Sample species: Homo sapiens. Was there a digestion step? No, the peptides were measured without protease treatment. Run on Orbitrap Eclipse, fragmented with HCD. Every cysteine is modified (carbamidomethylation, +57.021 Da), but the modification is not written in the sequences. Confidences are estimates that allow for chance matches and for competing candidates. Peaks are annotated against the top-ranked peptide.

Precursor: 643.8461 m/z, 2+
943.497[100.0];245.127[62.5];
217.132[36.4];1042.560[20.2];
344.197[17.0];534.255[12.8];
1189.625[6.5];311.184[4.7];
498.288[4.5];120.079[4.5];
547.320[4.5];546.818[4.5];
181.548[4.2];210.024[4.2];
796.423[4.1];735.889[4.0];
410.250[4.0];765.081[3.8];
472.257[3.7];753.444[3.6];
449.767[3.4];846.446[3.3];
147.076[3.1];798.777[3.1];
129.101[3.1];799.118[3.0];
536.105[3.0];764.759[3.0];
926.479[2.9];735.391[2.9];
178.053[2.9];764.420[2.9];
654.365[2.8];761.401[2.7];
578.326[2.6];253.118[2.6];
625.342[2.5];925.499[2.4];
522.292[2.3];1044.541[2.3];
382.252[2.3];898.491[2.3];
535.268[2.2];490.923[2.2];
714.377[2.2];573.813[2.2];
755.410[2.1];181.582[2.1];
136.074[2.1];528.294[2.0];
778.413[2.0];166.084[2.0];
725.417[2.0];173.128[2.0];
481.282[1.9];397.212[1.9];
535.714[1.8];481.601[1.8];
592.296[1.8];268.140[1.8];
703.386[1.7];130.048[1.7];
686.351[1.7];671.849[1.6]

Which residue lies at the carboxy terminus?
Phenylalanine (F)

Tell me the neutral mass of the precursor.
It comes to 1285.678 Da, via (m/z − 1.00728) × 2.

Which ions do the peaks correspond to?
imm(F) 120.079, y1 166.084, a2 217.132, b2 245.127, y2 253.118, int(PGR) 311.184, b3 344.197, int(VPGR) 410.250, y9 2+ 472.257, y5 534.255, b6 654.365, b7 753.444, y8 846.446, y9-H2O 925.499, y9-NH3 926.479, y9 943.497, y10 1042.560, y11 1189.625

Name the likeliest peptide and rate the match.
PFVPGRVPPSSF
Posterior probability: 0.99
Not ruled out: none in contention

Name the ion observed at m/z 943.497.
What appears at m/z 943.497 is y9, namely the last 9 residues (PGRVPPSSF), charge 1+.

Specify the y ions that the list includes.
y1, y2, y5, y8, y9, y10 and y11.

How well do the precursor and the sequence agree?
Against the calculated m/z of 643.8482, the error is -3.3 ppm.